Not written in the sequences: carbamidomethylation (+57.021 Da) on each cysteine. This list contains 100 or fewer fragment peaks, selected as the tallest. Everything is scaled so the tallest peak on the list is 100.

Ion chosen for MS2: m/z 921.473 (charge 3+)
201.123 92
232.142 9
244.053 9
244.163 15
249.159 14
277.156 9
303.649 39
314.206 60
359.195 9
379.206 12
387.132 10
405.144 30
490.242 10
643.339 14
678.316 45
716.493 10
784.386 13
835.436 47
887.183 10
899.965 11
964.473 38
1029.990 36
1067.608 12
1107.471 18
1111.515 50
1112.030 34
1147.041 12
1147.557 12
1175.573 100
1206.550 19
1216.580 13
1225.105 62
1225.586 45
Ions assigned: y10 = 1067.608, y16^2 = 899.965, y18^2 = 1029.990, y19^2 = 1111.515, y20^2 = 1147.041, y21^2 = 1175.573, y22^2 = 1225.105, b2 = 201.123, b3 = 314.206, b8 = 835.436, b9 = 964.473, y22-NH3^2 = 1216.580
Putative peptide: SLIVGAYMEEPKFDDNRVPLNGAAR, probable
Protein: Dextranase (dexA, Q54443)
Position in protein: 487-511
Species: Streptococcus mutans
Precursor neutral mass: 2761.397 Da
Order taken from the database: S1-L2, E10-D15, N16-R25

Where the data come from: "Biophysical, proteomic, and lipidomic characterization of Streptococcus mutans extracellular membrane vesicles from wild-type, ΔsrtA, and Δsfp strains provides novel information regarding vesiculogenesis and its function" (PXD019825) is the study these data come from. The sample under study is from Streptococcus mutans serotype C. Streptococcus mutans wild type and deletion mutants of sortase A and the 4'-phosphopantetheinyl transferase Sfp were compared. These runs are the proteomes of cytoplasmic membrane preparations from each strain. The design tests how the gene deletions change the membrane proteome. The sample: material: cytoplasmic membrane; medium: Terleckyj defined medium; genotype: srtA deletion. Proteolysis: trypsin. The instrument in this experiment was Q Exactive HF.